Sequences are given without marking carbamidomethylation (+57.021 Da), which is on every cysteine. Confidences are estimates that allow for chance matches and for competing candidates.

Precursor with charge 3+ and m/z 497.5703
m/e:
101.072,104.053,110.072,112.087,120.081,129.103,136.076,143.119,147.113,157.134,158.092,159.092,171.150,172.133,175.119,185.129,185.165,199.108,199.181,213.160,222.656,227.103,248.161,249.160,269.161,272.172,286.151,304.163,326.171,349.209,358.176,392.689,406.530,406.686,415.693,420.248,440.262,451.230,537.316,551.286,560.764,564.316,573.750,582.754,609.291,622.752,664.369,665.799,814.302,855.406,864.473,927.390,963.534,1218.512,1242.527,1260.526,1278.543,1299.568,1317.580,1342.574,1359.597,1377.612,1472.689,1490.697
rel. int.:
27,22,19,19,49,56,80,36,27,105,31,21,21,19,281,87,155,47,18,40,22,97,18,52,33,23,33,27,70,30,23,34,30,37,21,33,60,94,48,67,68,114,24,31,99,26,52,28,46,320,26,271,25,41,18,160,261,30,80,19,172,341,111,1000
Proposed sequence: IVNSFVNDLFER and a calcium ion in place of two protons (+37.947 Da), position not fixed by the fragments 90%
Measured neutral mass: 1489.689 Da
Ions assigned:
precursor: 1490.697
y11: 1377.612
y1: 175.119
b8: 927.390
y10: 1278.543
y11-H2O: 1359.597
y10-H2O: 1260.526
a2: 185.165
y4: 564.316
y3: 451.230
immonium F: 120.081
y6-NH3: 814.302
b2: 213.160
y2-H2O: 286.151
y1-NH3: 158.092
y9++: 582.754
b11-NH3: 1299.568
y2: 304.163
y9-H2O++: 573.750
immonium R-NH3: 112.087

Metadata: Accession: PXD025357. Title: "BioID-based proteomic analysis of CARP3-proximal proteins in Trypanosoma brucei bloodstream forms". Source organism: Trypanosoma brucei. The sample: material: cells; time: bloodstream form. Proteins were proteolysed with trypsin. Run on Q Exactive. Fragment m/z values are singly charged equivalents where a charge could be assigned, and as recorded otherwise.